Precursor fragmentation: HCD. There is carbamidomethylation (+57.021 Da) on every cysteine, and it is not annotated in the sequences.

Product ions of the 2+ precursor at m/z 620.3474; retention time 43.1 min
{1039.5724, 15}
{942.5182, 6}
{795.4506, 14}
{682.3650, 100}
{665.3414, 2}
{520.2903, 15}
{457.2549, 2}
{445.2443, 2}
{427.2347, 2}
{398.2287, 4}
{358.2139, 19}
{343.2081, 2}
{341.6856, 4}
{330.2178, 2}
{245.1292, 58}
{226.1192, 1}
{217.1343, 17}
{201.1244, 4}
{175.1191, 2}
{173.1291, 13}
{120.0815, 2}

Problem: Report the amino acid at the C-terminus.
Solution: Arginine, R.

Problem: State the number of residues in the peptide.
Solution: 11 residues.

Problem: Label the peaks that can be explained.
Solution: y6 = 682.3650; int(PF) = 245.1292; int(IPF) = 358.2139; int(PF-CO) = 217.1343; y9 = 1039.5724; y9^2+ = 520.2903; y7 = 795.4506; a2 = 173.1291; y8 = 942.5182; y6^2+ = 341.6856; y7^2+ = 398.2287; b2 = 201.1244; b4-H2O = 427.2347; y4 = 457.2549; y1 = 175.1191; F immonium = 120.0815; b4 = 445.2443; y6-NH3 = 665.3414; y3 = 343.2081; int(PQ) = 226.1192

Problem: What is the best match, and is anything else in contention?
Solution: SIPFIPQNPAR (secure)

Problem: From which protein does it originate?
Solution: Nuclear RNA export factor 1 (NXF1, Q9UBU9), residues 419 to 429.

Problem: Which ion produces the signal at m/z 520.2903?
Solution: The peak at m/z 520.2903 belongs to y9^2+, i.e. the last 9 residues (PFIPQNPAR), charge 2+.

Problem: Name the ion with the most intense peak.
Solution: The peak at m/z 682.3650 belongs to y6, i.e. the last 6 residues (PQNPAR), charge 1+.

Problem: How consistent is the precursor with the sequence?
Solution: Error +2.5 ppm vs. calculated m/z 620.3459.